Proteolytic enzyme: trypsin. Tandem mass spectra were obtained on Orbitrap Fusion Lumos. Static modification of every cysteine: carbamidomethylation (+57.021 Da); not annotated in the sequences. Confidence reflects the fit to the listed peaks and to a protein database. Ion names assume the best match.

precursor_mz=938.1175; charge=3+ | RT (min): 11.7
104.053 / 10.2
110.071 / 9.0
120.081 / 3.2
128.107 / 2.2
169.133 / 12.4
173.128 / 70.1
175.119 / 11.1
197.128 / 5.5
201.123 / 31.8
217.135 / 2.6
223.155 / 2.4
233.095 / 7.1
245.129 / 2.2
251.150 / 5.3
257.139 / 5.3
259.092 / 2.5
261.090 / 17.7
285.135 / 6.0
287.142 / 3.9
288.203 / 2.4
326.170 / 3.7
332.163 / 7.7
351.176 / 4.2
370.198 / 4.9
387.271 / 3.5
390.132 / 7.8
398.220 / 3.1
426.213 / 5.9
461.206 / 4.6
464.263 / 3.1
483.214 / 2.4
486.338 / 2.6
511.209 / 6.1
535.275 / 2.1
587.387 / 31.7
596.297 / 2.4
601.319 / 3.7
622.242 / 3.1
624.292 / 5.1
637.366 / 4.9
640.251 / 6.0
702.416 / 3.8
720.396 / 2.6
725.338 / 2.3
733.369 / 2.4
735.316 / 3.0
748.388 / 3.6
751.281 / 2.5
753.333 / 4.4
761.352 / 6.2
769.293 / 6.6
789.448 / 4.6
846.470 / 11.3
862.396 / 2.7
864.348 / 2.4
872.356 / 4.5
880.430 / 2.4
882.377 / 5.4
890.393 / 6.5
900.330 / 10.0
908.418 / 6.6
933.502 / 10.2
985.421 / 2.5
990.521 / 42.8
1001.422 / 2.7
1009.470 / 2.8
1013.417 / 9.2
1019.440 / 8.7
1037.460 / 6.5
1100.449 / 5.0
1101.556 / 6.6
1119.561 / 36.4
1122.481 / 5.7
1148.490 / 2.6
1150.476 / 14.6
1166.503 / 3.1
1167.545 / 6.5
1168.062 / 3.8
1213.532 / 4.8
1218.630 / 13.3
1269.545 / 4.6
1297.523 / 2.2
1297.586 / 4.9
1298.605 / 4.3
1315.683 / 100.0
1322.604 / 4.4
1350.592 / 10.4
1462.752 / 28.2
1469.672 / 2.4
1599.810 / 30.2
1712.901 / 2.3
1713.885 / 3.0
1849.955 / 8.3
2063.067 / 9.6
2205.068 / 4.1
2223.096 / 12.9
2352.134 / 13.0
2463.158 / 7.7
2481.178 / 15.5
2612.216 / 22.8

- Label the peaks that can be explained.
  175.119 y1 +R, 288.203 y2 +I, 387.271 y3 +V, 486.338 y4 +V, 587.387 y5 +T, 702.416 y6 +D, 789.448 y7 +S, 846.470 y8 +G, 933.502 y9 +S, 990.521 y10 +G, 1119.561 y11 +E, 1218.630 y12 +V, 1315.683 y13 +P, 1462.752 y14 +F, 1599.810 y15 +H, 1712.901 y16 +I, 1849.955 y17 +H, 2063.067 y20 +GGV, 2223.096 y21 +C, 2352.134 y22 +E, 2481.178 y23 +E, 2612.216 y24 +M, 201.123 b2 +SI, 332.163 b3 +M, 461.206 b4 +E, 1100.449 b10, 1213.532 b11 +I, 1350.592 b12 +H, 1101.556 y11-18, 2205.068 y21-18, 1168.062 y22-17(2+), 2463.158 y23-18, 173.128 a2, 1322.604 a12, 169.133 int. PV-28, 197.128 int. PV, 217.135 int. FP-28, 223.155 int. HI-28, 233.095 int. ME-28, 245.129 int. FP, 251.150 int. HI, 257.139 int. HF-28, 259.092 int. EE, 261.090 int. ME, 285.135 int. HF, 326.170 int. PVE, 351.176 int. GGVH, 390.132 int. MEE, 398.220 int. IHF, 535.275 int. HIHF, 104.053 imm M, 110.071 imm H, 120.081 imm F

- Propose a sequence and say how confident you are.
  SIMEECGGVHIHFPVEGSGSDTVVIR, 99%